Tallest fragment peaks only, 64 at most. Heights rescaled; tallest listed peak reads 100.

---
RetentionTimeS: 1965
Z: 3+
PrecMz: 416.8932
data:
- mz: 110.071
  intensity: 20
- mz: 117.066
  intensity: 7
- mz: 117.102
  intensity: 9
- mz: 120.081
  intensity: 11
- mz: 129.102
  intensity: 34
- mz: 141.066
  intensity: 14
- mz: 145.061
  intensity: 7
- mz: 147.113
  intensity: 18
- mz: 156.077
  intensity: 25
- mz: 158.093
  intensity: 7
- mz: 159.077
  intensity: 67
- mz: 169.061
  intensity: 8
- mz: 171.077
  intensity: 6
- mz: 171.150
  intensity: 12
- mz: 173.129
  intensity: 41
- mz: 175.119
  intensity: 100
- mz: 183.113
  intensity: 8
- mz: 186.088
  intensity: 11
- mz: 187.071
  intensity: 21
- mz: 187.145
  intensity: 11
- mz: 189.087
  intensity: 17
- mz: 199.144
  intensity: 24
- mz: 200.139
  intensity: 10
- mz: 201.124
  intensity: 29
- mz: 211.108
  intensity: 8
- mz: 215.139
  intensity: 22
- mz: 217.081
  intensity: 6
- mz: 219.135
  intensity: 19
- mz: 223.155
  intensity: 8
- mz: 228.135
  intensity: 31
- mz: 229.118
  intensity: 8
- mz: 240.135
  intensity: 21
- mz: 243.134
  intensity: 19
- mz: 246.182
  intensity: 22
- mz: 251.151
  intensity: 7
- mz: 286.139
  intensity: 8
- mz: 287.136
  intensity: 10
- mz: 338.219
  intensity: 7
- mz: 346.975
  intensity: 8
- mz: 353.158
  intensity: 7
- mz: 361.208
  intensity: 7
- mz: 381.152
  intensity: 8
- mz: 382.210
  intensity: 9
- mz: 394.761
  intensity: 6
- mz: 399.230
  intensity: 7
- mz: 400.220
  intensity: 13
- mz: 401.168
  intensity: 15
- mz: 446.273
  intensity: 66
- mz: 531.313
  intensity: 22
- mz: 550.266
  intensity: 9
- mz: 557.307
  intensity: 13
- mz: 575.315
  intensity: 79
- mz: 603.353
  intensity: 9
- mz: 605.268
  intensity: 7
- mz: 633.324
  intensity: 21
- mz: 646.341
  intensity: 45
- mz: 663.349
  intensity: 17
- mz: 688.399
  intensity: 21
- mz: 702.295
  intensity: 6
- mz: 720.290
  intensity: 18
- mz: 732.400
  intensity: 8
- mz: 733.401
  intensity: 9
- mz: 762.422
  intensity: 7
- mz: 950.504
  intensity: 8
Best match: ANISTVIC(+57.02)DKK
Posterior probability: 0.90
Also possible: n/a
Chemical formula: C52H93N15O18S
Mass error: +2.7 ppm
Intensity explained: 10%
Backbone bonds with an ion: 6 of 10
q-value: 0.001
Protein: Long-chain-fatty-acid--CoA ligase 5 isoform X1 (acsl5, A0AC58GVC4)
Position in protein: 178-188
Species: Danio rerio
Order not fixed by the main ion series: A1-N2, S4-T5, C8-K10
Assignments:
ion	m/z
y(1)-H2O	129.10
y(1)	147.11
a(2)	158.09
b(2)-NH3	169.06
b(2)	186.09
y(4)	550.27
y(5)	663.35
y(6)	762.42
y(8)	950.50

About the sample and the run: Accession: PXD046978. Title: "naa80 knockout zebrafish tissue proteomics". Biological source: Danio rerio. Recorded for this sample: material: gut; genotype: wild type. Peptides were produced with trypsin as the protease. MS/MS on Orbitrap Exploris 480, fragmentation by HCD.